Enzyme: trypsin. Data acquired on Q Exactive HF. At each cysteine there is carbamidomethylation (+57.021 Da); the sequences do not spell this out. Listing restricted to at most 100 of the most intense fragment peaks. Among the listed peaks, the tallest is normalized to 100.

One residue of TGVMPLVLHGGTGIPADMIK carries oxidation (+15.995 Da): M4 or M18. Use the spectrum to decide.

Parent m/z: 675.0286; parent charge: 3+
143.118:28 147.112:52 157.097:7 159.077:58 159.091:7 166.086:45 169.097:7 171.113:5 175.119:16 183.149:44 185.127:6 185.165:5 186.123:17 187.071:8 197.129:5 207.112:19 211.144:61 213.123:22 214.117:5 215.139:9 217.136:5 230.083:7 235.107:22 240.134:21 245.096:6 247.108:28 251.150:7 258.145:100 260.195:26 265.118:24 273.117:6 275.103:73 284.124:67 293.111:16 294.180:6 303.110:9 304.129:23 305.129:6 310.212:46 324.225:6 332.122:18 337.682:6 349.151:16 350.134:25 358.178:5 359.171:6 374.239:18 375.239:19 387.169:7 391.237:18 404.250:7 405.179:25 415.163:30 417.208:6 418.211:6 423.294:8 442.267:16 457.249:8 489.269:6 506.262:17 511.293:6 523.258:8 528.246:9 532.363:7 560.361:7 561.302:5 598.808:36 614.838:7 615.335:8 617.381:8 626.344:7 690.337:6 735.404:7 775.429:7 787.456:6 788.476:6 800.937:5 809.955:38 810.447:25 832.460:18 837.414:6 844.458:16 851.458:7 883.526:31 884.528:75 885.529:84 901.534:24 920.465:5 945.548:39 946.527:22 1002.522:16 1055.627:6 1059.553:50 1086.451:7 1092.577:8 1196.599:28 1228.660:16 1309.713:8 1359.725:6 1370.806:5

Supporting ion data: y12++ at 598.808, y16++ at 809.955 and y11+ at 1059.553. Fit: M4, not M18. The modification is on M4: TGVM[Oxidation]PLVLHGGTGIPADMIK.

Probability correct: 0.99
Peak labels: 147.112 (y1+), 260.195 (y2+), 391.237 (y3+), 506.262 (y4+), 337.682 (y6++), 844.458 (y8+), 1002.522 (y10+), 1059.553 (y11+), 1196.599 (y12+), 598.808 (y12++), 1309.713 (y13+), 809.955 (y16++), 159.077 (b2+), 258.145 (b3+), 405.179 (b4+), 800.937 (y16-H2O++), 240.134 (b3-H2O+), 387.169 (b4-H2O+), 946.527 (b9-H2O+), 273.117 (internal GGTG), 284.124 (internal PAD), 304.129 (internal GVM[Oxidation]), 310.212 (internal PLV), 358.178 (internal M[Oxidation]PL), 415.163 (internal PADM), 423.294 (internal PLVL), 457.249 (internal VM[Oxidation]PL), 528.246 (internal PADMI), 560.361 (internal PLVLH), 617.381 (internal PLVLHG), 305.129 (internal GVM[Oxidation] isotope), 810.447 (y16++ isotope)